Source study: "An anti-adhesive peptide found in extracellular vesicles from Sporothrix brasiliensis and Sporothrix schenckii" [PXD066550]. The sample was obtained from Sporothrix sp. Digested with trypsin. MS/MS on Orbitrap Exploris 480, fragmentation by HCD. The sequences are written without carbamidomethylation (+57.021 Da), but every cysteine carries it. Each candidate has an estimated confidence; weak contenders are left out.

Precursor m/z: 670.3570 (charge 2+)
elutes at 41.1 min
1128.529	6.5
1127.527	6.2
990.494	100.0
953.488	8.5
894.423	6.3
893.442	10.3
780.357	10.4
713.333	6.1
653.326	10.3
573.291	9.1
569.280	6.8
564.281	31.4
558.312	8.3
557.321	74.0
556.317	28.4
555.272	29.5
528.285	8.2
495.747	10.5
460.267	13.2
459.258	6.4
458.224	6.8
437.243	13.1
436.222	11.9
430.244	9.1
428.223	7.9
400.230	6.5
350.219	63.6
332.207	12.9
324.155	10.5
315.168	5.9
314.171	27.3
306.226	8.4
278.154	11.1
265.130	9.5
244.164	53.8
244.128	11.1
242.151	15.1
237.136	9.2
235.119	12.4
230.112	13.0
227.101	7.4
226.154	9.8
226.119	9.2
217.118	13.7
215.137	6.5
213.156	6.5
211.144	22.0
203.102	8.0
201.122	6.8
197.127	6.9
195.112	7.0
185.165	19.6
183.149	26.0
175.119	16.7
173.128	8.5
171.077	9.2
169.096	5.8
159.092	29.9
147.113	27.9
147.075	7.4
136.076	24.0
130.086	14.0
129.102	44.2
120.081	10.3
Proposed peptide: IVHPLNTESAMK (high, 99%)
Molecular formula: C58H98N16O18S
Error: +2.1 ppm
Cleavages seen: 7 of 11
Termini: one end was not made by the enzyme
Residues the ladder does not order: I1-V2, N6-E8, S9-A10
Fragment matches: {"y1-H2O+": 129.102, "y1-NH3+": 130.086, "y1+": 147.113, "a2+": 185.165, "y2+": 278.154, "b3-H2O+": 332.207, "b3+": 350.219, "y4+": 436.222, "internal LNTE": 458.224, "y9++": 495.747, "y10-H2O++": 555.272, "y10++": 564.281, "y7+": 780.357, "y8+": 893.442, "y9+": 990.494}